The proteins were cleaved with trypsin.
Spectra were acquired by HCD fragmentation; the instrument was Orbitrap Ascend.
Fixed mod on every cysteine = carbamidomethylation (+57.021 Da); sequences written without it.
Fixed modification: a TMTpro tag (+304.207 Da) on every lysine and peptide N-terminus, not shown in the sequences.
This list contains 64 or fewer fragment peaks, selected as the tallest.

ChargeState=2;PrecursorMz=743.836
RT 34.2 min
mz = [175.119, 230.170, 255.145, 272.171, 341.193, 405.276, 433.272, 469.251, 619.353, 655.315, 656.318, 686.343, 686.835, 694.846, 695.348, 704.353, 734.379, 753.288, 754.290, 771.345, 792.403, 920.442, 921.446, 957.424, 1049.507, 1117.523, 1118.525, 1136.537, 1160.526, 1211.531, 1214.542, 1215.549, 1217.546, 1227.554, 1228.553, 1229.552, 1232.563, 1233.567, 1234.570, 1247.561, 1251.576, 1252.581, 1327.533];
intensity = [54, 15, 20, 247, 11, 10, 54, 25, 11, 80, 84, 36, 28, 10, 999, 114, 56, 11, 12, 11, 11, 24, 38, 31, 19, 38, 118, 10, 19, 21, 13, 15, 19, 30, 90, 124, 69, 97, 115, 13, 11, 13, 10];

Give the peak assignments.
* 175.12 = y1 +R
* 272.17 = y2 +P
* 753.29 = y6
* 433.27 = b1 +Q
* 619.35 = b2 +W
* 734.38 = b3 +D
* 920.44 = b5 +GE
* 255.15 = y2-NH3
* 341.19 = y3-H3PO4
* 469.25 = y4-H3PO4
* 655.32 = y6-H3PO4
* 1117.52 = b7-H3PO4
* 405.28 = a1
* 694.85 = parent-H3PO4++

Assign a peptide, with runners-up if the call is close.
QWDGEQS[+79.9663]PR
Probability correct: 99%
Not ruled out: n/a

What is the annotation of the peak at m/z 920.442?
The signal at m/z 920.442 is annotated b5: the first 5 residues (QWDGE), charge 1+.

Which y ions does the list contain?
y1, y2 and y6.

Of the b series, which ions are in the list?
b1, b2, b3 and b5.

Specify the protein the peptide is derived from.
Methyl-CpG-binding domain protein 5 (MBD5, Q9P267), residues 1196 to 1204.